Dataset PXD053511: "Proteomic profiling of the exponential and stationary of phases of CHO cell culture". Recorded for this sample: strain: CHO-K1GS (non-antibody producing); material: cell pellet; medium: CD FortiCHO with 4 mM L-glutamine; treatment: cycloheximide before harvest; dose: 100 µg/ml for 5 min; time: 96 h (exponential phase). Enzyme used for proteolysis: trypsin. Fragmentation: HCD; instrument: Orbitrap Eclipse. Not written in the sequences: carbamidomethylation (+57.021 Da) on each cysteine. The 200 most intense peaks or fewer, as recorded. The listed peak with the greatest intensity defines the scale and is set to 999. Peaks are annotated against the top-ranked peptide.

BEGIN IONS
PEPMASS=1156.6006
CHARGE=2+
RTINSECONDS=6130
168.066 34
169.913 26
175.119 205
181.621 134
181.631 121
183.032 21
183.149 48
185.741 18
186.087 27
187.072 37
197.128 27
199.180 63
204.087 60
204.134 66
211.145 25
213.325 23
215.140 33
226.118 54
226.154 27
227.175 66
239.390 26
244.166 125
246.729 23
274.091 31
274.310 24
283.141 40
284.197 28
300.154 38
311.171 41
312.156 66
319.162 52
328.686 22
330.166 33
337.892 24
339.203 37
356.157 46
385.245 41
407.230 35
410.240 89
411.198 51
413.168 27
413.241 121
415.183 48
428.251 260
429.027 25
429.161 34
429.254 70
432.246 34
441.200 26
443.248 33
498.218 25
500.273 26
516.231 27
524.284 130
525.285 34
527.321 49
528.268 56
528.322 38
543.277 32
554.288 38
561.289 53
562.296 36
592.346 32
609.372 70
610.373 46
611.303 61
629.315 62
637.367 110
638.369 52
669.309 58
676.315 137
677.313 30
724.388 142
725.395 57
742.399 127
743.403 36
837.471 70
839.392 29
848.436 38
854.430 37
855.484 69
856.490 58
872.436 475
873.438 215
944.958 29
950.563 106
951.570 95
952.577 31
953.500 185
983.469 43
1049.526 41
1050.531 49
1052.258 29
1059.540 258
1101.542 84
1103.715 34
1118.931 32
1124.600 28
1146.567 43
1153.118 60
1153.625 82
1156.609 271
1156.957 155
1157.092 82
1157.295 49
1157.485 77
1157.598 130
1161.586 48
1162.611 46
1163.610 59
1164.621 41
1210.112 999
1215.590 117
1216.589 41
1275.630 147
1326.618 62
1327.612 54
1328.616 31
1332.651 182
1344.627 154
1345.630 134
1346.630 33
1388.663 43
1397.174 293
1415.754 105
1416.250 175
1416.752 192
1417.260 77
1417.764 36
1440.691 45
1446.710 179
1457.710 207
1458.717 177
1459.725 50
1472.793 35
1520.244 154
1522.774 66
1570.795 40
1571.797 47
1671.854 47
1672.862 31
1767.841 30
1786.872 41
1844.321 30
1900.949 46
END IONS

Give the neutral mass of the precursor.
The expression (m/z − 1.00728) × 2 evaluates to 2311.187 Da.

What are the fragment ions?
y8 (872.44); y8 isotope (873.44); y13 (1457.71); y13 isotope (1458.72); y12 (1344.63); b7-H2O (724.39); y6 (676.32); y12 isotope (1345.63); b7 (742.40); b4 (413.24); y11 (1215.59); b9-H2O (950.56); b9-H2O isotope (951.57); y10 (1101.54); b8-H2O (837.47); b8 (855.48); int PVD (312.16); y2 (204.13); b2 (227.18); a2 (199.18); y12-H2O (1326.62); int PVDELD (669.31); b8 isotope (856.49); b7-H2O isotope (725.40); y12-H2O isotope (1327.61); y5 (561.29); y3 (319.16); y13 2nd isotope (1459.73); int GELD (415.18); y15 (1671.85); y14 isotope (1571.80); y13-NH3 (1440.69); y9-NH3 (983.47); y11 isotope (1216.59); a4 (385.25); y16 (1786.87); y14 (1570.80); int IGE (300.15); y8-H2O (854.43); b7 isotope (743.40); y5 isotope (562.30); y4 (432.25); int LDTI (443.25); int LDT (330.17); y12 2nd isotope (1346.63); y5-H2O (543.28); y15 isotope (1672.86); b9-H2O 2nd isotope (952.58); y12-H2O 2nd isotope (1328.62); y6 isotope (677.31); b3 (284.20); int PVDE (441.20)

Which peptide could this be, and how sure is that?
{"LIGELDTIIENTQPVDELDGK": "99%"}
Looks chimeric with: LPQGQLPEGELPTDDAGGASIKDLLPNVLVPSPK, charge 3, m/z 1155.96; its peaks: b2 (211.15); y2 (244.17); b3 (339.20); y4 (428.25); b5 (524.28); y5 (527.32); b6 (637.37); b10 (1049.53); b11 (1162.61)